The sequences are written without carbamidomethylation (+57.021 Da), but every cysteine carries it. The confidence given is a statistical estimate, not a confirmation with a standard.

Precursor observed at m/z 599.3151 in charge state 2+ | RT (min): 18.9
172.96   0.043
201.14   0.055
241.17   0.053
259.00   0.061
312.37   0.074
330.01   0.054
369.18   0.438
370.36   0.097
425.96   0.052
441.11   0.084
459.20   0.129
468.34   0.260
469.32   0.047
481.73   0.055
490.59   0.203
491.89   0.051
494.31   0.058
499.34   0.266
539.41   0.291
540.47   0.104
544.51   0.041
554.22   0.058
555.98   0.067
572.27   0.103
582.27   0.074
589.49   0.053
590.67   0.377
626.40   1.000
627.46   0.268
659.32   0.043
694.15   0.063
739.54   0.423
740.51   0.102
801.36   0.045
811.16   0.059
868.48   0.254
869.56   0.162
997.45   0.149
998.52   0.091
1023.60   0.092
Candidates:
1. SLEEISAVGHR, 99%
PTMs: none
Chemical formula: C50H84N16O18
Calculated monoisotopic mass: 1196.6149 Da
Error: +0.6 ppm
Intensity explained: 87%
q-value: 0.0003
Protein: Acetate kinase (ackA, A0ABY6HA57)
Residues: 81-91
Species: Acetobacterium wieringae
Order not fixed by the main ion series: G9-H10
Annotation: 626.40 (y6+); 369.18 (y3+); 739.54 (y7+); 590.67 (p-H2O++); 539.41 (y5+); 627.46 (y6+ isotope); 499.34 (y9++); 468.34 (y4+); 868.48 (y8+); 490.59 (y9-H2O++); 869.56 (y8+ isotope); 997.45 (y9+); 459.20 (b4+); 540.47 (y5+ isotope); 572.27 (b5+); 740.51 (y7+ isotope); 370.36 (y3+ isotope); 1023.60 (b10+); 998.52 (y9+ isotope); 441.11 (b4-H2O+); 555.98 (y10++); 554.22 (b5-H2O+); 201.14 (b2+); 425.96 (y8-H2O++); 469.32 (y4+ isotope); 659.32 (b6+)

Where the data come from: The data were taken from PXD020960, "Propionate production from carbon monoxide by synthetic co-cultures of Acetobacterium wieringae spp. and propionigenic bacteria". Species in the dataset: Acetobacterium wieringae and Anaerotignum neopropionicum DSM 3847. Cleavage enzyme: trypsin. Spectra were acquired by CID fragmentation; the instrument was LTQ Orbitrap. Expect fragment mass errors of up to 0.5 m/z.